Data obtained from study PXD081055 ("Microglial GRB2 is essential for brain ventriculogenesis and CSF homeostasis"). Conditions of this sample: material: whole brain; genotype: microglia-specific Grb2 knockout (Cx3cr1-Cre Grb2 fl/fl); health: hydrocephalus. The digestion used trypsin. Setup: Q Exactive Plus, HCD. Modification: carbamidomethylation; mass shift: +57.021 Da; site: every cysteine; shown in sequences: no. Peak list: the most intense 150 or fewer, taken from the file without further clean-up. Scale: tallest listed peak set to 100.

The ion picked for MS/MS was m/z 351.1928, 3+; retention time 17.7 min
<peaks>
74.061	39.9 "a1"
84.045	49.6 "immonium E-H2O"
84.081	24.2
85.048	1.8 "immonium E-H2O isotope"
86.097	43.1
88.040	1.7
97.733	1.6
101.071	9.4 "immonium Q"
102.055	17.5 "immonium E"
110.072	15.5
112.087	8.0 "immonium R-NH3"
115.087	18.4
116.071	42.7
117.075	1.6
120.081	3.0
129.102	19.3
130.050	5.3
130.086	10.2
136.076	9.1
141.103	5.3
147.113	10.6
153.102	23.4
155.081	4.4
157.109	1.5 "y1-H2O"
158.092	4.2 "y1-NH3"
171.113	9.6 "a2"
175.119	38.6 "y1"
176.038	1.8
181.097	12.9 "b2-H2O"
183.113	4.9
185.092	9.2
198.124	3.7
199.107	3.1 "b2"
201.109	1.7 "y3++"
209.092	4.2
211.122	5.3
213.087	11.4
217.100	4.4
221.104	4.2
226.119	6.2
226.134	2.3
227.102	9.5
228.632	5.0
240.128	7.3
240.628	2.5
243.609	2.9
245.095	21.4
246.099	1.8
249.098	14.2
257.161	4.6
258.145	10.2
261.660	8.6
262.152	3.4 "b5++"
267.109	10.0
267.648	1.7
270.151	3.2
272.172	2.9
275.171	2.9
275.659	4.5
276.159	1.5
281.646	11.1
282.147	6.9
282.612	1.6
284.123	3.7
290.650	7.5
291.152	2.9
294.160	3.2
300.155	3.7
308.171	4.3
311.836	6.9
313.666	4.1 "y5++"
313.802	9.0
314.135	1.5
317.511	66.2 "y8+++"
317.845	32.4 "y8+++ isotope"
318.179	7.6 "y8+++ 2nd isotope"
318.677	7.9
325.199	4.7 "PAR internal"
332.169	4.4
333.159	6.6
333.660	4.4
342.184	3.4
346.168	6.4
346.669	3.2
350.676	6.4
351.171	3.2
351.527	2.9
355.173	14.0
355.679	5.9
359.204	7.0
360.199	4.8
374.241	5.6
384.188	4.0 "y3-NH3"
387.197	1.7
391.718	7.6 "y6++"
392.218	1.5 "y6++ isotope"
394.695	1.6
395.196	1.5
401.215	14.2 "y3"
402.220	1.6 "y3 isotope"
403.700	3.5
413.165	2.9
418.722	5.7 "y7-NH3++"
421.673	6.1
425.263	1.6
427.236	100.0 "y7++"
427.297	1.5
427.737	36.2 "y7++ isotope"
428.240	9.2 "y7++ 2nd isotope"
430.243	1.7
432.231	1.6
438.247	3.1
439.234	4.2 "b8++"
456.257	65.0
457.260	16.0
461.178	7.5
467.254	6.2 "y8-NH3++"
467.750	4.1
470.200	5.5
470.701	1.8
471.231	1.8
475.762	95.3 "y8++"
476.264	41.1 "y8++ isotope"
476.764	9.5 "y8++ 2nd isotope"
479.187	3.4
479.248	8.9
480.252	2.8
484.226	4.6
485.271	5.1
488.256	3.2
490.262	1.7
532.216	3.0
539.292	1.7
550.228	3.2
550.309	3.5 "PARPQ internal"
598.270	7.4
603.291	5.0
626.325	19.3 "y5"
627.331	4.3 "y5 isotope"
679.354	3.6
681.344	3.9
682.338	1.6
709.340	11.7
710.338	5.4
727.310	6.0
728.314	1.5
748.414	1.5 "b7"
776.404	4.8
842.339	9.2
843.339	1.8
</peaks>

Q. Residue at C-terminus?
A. That is arginine (R).

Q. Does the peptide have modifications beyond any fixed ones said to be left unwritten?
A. No, none to report.

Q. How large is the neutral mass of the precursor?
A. Evaluating 3 × (m/z − 1.00728) gives 1050.557 Da.

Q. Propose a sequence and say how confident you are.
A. TPARPQPER
Probability: 99%